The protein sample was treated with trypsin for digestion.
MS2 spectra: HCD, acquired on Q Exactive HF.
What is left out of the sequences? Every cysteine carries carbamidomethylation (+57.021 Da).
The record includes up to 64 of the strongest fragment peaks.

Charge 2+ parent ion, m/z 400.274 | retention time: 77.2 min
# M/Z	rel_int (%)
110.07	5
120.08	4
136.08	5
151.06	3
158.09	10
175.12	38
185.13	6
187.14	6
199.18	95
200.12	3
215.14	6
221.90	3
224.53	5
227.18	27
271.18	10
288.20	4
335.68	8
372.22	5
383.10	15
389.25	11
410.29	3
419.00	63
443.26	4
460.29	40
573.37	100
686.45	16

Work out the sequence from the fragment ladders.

Charge 2+ and m/z 400.274 put the neutral mass of the precursor at 798.533 Da.

With water plus a proton (19.018) as the starting point, the y ladder from the C-terminus reads:
y1 175.12: +156.10 = R
y2 288.20: +113.08 = L/I
y3 389.25: +101.05 = T
y4 460.29: +71.04 = A
y5 573.37: +113.08 = L/I
y6 686.45: +113.08 = L/I
Last y -> MH+ (whole peptide): 113.09 = L/I

For the matched peptide, LLLATLR, the calculated mass is 798.533 Da. The ladders do not distinguish L from I.

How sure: 99%
Annotation:
| m/z | ion |
|---|---|
| 573.37 | y(5) |
| 199.18 | a(2) |
| 460.29 | y(4) |
| 175.12 | y(1) |
| 227.18 | b(2) |
| 686.45 | y(6) |
| 389.25 | y(3) |
| 271.18 | y(2)-17 |
| 158.09 | y(1)-17 |
| 187.14 | internal TL-28 |
| 215.14 | internal TL |
| 185.13 | internal LA |
| 372.22 | y(3)-17 |
| 288.20 | y(2) |
| 443.26 | y(4)-17 |